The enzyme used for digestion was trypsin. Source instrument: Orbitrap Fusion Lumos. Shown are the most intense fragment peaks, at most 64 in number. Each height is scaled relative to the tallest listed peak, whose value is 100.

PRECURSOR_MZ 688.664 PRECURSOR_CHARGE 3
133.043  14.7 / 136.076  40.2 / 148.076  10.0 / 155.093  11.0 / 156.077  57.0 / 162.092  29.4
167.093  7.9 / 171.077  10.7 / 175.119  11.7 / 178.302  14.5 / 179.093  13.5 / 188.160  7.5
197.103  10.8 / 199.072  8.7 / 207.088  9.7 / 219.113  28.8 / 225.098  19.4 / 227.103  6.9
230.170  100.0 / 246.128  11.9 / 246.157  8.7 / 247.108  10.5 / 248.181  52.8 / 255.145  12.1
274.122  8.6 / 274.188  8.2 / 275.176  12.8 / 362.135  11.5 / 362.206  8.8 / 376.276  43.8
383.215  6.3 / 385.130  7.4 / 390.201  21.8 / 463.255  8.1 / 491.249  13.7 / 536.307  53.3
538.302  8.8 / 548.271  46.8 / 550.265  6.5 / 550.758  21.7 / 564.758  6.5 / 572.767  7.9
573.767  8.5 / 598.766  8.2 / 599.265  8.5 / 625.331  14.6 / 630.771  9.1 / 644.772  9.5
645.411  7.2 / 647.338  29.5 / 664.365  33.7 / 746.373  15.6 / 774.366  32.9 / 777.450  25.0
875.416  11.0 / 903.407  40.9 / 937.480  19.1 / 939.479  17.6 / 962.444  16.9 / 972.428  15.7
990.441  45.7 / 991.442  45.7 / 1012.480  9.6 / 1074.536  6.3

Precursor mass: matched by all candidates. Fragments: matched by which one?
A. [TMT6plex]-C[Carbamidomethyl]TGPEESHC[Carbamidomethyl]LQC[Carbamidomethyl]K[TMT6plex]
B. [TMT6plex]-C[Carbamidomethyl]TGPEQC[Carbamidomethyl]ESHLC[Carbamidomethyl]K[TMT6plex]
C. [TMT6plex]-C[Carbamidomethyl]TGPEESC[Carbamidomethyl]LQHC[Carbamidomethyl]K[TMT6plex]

A. Number of matched b and y ions: 12 for A, 6 for B and 9 for C.

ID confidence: confident
Assigned peaks:
immonium C(cam)	133.043
tag ion	230.170
a1	362.206
y1	376.276
int(SHC[Carbamidomethyl])	385.130
b1	390.201
a2	463.255
b2	491.249
y2	536.307
b3	548.271
y3-NH3	647.338
y3	664.365
a5	746.373
b5	774.366
y4	777.450
a6	875.416
b6	903.407
y5	937.480
a7	962.444
b7-H2O	972.428
b7	990.441
b7 isotope	991.442
y6	1074.536